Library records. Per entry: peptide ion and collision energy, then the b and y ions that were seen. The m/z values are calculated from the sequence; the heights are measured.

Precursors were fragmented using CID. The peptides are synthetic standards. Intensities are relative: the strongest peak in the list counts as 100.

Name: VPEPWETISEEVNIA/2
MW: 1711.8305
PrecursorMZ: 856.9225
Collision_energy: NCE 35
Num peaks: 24
317.182 13 y3
326.171 9 b3
416.250 8 y4
423.224 3 b4
545.293 11 y5
609.303 14 b5
674.336 10 y6
738.346 44 b6
761.368 41 y7
839.393 71 b7
874.452 7 y8
952.477 100 b8
975.499 15 y9
1039.510 15 b9
1104.542 4 y10
1168.552 38 b10
1290.621 2 y11
1297.595 53 b11
1387.674 2 y12
1396.663 69 b12
1510.706 46 b13
1516.717 1 y13
1613.769 1 y14
1623.790 1 b14

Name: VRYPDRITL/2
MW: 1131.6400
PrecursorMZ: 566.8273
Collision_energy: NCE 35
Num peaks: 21
233.150 9 y2
256.177 22 b2
309.184 1 y5(2+)
346.234 1 y3
357.711 5 y6(2+)
394.214 43 b6(2+)
419.240 14 b3
439.243 4 y7(2+)
450.756 10 b7(2+)
501.280 36 b8(2+)
502.335 100 y4
516.293 2 b4
517.293 10 y8(2+)
617.362 4 y5
631.320 90 b5
714.414 47 y6
787.421 1 b6
877.478 64 y7
900.505 1 b7
1001.553 1 b8
1033.579 1 y8

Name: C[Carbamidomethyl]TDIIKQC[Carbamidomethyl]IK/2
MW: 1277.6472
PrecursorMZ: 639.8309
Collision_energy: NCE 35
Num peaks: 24
260.197 4 y2
262.086 13 b2
366.191 1 b6(2+)
377.113 62 b3
395.236 3 y6(2+)
420.228 17 y3
430.221 4 b7(2+)
451.778 10 y7(2+)
490.197 48 b4
509.292 31 y8(2+)
510.236 11 b8(2+)
548.286 44 y4
559.816 11 y9(2+)
566.778 6 b9(2+)
603.281 44 b5
676.381 86 y5
731.376 6 b6
789.465 100 y6
859.434 14 b7
902.549 36 y7
1017.576 52 y8
1019.465 16 b8
1118.624 2 y9
1132.549 26 b9

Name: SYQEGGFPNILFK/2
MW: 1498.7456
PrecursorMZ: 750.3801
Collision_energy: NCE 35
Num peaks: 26
251.103 3 b2
294.181 10 y2
366.226 1 y6(2+)
379.161 6 b3
407.265 19 y3
439.760 1 y7(2+)
468.271 2 y8(2+)
496.782 1 y9(2+)
508.204 16 b4
520.349 4 y4
561.303 1 y10(2+)
565.225 10 b5
622.247 12 b6
625.332 53 y11(2+)
634.392 5 y5
731.445 100 y6
769.315 32 b7
866.368 2 b8
878.513 22 y7
935.535 27 y8
992.556 43 y9
1093.495 18 b10
1121.599 28 y10
1206.579 16 b11
1249.658 3 y11
1353.647 14 b12

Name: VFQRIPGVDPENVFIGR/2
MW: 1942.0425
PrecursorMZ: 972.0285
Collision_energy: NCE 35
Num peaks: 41
345.224 1 y3
375.203 1 b3
449.269 1 b8(2+)
466.253 1 y8(2+)
492.293 1 y4
531.304 4 b4
555.309 1 b10(2+)
573.301 1 y10(2+)
591.361 1 y5
601.812 1 y11(2+)
644.388 3 b5
650.338 1 y12(2+)
676.852 1 b12(2+)
705.404 4 y6
706.880 1 y13(2+)
726.386 1 b13(2+)
741.441 1 b6
784.931 1 y14(2+)
798.462 1 b7
799.920 1 b14(2+)
834.447 1 y7
848.960 1 y15(2+)
856.462 1 b15(2+)
884.973 1 b16(2+)
897.531 2 b8
922.494 1 y16(2+)
931.500 100 y8
1012.557 100 b9
1046.526 2 y9
1109.610 1 b10
1145.595 1 y10
1202.616 1 y11
1238.653 3 b11
1299.669 10 y12
1352.696 1 b12
1412.753 2 y13
1451.764 1 b13
1598.833 1 b14
1696.913 1 y15
1711.917 1 b15
1768.938 1 b16

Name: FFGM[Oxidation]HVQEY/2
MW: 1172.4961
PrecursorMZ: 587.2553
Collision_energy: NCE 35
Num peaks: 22
182.081 17 y1
295.144 23 b2
311.124 14 y2
338.158 1 y5(2+)
352.166 3 b3
368.168 2 b6(2+)
411.676 2 y6(2+)
432.197 11 b7(2+)
439.182 17 y3
440.187 5 y7(2+)
496.718 100 b8(2+)
499.201 4 b4
513.721 10 y8(2+)
538.251 4 y4
636.260 8 b5
675.310 6 y5
735.328 34 b6
822.345 4 y6
863.387 78 b7
879.367 76 y7
992.429 34 b8
1026.435 5 y8

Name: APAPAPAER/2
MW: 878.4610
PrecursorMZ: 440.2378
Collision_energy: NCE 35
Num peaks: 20
169.097 31 b2
175.119 2 y1
236.629 2 y4(2+)
240.134 37 b3
272.148 2 y5(2+)
304.162 1 y2
320.674 38 y6(2+)
337.187 2 b4
356.193 49 y7(2+)
375.199 1 y3
404.719 39 y8(2+)
408.224 5 b5
472.251 18 y4
505.277 1 b6
543.289 8 y5
576.314 1 b7
640.341 100 y6
705.357 1 b8
711.378 30 y7
808.431 1 y8

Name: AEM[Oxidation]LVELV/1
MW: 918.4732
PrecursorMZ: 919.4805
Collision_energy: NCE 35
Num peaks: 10
348.122 3 b3
360.213 2 y3
459.281 1 y4
461.206 5 b4
560.275 20 b5
572.365 3 y5
689.317 32 b6
719.401 2 y6
802.401 100 b7
848.443 1 y7

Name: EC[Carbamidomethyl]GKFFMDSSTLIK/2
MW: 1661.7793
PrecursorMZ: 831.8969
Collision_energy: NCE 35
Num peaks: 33
260.197 8 y2
290.081 5 b2
347.102 3 b3
373.281 5 y3
382.213 1 y7(2+)
450.691 1 b7(2+)
474.329 7 y4
475.197 8 b4
508.204 8 b8(2+)
521.268 1 y9(2+)
561.361 7 y5
595.236 4 b10(2+)
622.265 17 b5
645.760 12 b11(2+)
648.393 83 y6
687.360 32 y12(2+)
702.302 8 b12(2+)
758.844 18 b13(2+)
763.420 34 y7
767.376 61 y13(2+)
769.334 15 b6
894.460 46 y8
900.374 18 b7
1015.401 31 b8
1041.529 89 y9
1102.433 4 b9
1188.597 100 y10
1189.465 64 b10
1290.513 5 b11
1316.692 3 y11
1373.713 10 y12
1403.597 8 b12
1516.681 12 b13

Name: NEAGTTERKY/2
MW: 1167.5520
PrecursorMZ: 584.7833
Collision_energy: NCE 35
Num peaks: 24
182.081 4 y1
244.093 34 b2
310.176 6 y2
315.130 24 b3
348.687 1 y5(2+)
372.151 6 b4
399.211 4 y6(2+)
427.722 7 y7(2+)
430.199 1 b8(2+)
463.241 100 y8(2+)
466.277 43 y3
473.199 5 b5
494.246 26 b9(2+)
527.762 17 y9(2+)
574.247 1 b6
595.320 11 y4
696.367 28 y5
703.289 5 b7
797.415 19 y6
854.437 77 y7
859.390 14 b8
925.474 62 y8
987.485 6 b9
1054.516 1 y9

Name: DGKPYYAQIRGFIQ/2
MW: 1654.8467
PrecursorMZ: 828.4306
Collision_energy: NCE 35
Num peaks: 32
260.160 1 y2
301.151 3 b3
398.187 1 b7(2+)
398.203 1 b4
407.229 1 y3
431.251 1 y7(2+)
462.217 1 b8(2+)
464.250 1 y4
561.267 4 b5
596.809 2 b10(2+)
620.352 10 y5
625.320 2 b11(2+)
678.359 9 y11(2+)
698.854 12 b12(2+)
724.330 10 b6
733.436 12 y6
742.406 17 y12(2+)
755.396 33 b13(2+)
770.917 60 y13(2+)
795.367 8 b7
861.494 12 y7
923.426 3 b8
932.531 22 y8
1036.510 5 b9
1095.595 16 y9
1192.611 4 b10
1249.632 1 b11
1258.658 6 y10
1355.711 100 y11
1396.701 2 b12
1483.806 1 y12
1509.785 2 b13

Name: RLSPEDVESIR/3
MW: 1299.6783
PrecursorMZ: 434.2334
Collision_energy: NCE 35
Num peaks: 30
144.605 1 y2(2+)
175.119 6 y1
179.116 1 b3(2+)
188.121 1 y3(2+)
227.642 3 b4(2+)
252.642 9 y4(2+)
270.192 4 b2
288.203 8 y2
292.164 10 b5(2+)
302.177 21 y5(2+)
349.677 13 b6(2+)
357.224 9 b3
359.690 16 y6(2+)
375.235 40 y3
399.211 100 b7(2+)
424.211 2 y7(2+)
454.277 1 b4
463.733 29 b8(2+)
472.738 2 y8(2+)
504.278 95 y4
507.249 8 b9(2+)
516.254 1 y9(2+)
563.791 3 b10(2+)
583.320 15 b5
603.346 7 y5
698.347 43 b6
718.373 8 y6
797.415 8 b7
847.416 1 y7
926.458 1 b8

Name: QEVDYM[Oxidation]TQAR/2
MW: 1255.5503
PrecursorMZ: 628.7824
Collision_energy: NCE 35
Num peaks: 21
175.119 1 y1
246.156 30 y2
258.108 16 b2
357.177 16 b3
374.215 28 y3
393.184 8 y6(2+)
450.698 15 y7(2+)
472.204 7 b4
475.262 99 y4
500.232 40 y8(2+)
564.753 1 y9(2+)
622.298 55 y5
635.267 1 b5
782.303 4 b6
785.361 75 y6
883.350 6 b7
900.388 100 y7
999.456 55 y8
1011.409 3 b8
1082.446 3 b9
1128.499 2 y9